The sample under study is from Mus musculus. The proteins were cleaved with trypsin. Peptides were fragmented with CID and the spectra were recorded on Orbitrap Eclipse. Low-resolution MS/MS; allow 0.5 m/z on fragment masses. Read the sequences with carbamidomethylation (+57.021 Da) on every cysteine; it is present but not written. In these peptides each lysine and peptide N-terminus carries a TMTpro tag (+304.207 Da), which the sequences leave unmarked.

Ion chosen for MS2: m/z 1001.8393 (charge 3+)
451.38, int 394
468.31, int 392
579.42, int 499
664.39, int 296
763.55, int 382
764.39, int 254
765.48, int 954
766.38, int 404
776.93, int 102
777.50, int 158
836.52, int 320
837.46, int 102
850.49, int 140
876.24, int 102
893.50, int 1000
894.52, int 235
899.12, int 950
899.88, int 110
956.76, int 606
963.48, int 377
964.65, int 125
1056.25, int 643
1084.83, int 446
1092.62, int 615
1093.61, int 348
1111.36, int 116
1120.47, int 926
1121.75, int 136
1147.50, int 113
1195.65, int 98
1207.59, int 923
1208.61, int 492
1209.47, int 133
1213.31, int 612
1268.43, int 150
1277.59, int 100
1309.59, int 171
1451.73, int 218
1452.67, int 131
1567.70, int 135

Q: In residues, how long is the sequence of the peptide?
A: 20 amino acid residues.

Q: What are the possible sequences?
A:
1. YPVVSIEDPFDQDDWGAWQK (prob. 99%)

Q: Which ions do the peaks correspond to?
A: 451.38 [y1] | 468.31 [b1] | 579.42 [y2] | 664.39 [b3] | 763.55 [b4] | 765.48 [y3] | 766.38 [y3 M+1] | 776.93 [y10 2+] | 836.52 [y4] | 837.46 [y4 M+1] | 850.49 [b5 or y11 2+] | 893.50 [y5] | 894.52 [y5 M+1] | 899.12 [y12 2+] | 956.76 [y13 2+] | 1056.25 [b15 2+] | 1084.83 [b16 2+] | 1092.62 [b7] | 1093.61 [b7 M+1] | 1120.47 [b17 2+] | 1207.59 [b8] | 1208.61 [b8 M+1] | 1213.31 [b18 2+] | 1268.43 [y19 2+ or b19-H2O 2+] | 1277.59 [b19 2+] | 1309.59 [y8] | 1451.73 [b10] | 1452.67 [b10 M+1]

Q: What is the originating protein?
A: Alpha-enolase (Eno1, P17182), residues 287 to 306.

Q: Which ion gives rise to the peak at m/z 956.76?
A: The peak at m/z 956.76 comes from y13 2+, that is, the last 13 residues (DPFDQDDWGAWQK), charge 2+.

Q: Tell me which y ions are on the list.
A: y1, y2, y3, y4, y5, y8, y10, y12 and y13.

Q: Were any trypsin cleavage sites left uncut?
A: None present.